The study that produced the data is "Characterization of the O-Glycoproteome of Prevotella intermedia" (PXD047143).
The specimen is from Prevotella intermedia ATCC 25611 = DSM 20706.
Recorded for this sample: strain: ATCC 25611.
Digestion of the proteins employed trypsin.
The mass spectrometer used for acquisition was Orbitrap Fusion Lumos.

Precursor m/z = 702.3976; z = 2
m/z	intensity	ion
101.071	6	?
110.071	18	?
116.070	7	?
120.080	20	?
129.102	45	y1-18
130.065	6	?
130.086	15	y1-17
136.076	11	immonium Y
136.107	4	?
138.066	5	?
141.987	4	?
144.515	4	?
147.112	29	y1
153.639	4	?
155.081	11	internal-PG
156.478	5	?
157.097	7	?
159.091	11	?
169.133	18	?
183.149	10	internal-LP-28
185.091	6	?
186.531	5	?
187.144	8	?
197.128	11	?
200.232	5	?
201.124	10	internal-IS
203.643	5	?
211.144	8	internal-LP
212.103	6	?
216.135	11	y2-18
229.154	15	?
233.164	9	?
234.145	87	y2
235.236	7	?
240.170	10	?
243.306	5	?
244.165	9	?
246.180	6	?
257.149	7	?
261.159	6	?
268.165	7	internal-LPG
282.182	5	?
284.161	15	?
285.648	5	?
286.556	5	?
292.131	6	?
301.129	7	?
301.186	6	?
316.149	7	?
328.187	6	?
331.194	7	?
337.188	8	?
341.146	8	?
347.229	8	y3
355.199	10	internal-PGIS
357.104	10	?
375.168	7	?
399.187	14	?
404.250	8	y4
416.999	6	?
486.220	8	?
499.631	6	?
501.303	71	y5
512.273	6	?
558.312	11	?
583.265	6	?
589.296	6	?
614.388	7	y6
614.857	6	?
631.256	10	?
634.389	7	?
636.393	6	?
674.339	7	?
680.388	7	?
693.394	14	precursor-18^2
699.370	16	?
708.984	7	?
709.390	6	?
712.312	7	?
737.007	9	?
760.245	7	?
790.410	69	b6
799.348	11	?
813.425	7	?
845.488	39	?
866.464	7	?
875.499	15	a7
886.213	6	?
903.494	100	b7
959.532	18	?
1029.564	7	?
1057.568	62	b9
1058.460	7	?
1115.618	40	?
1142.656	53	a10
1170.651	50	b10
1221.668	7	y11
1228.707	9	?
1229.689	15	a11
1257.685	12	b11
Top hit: [Delta:H(2)C(2)]-RLTYTELPGISK
Confidence: 0.75
Observed mass: 1402.781 Da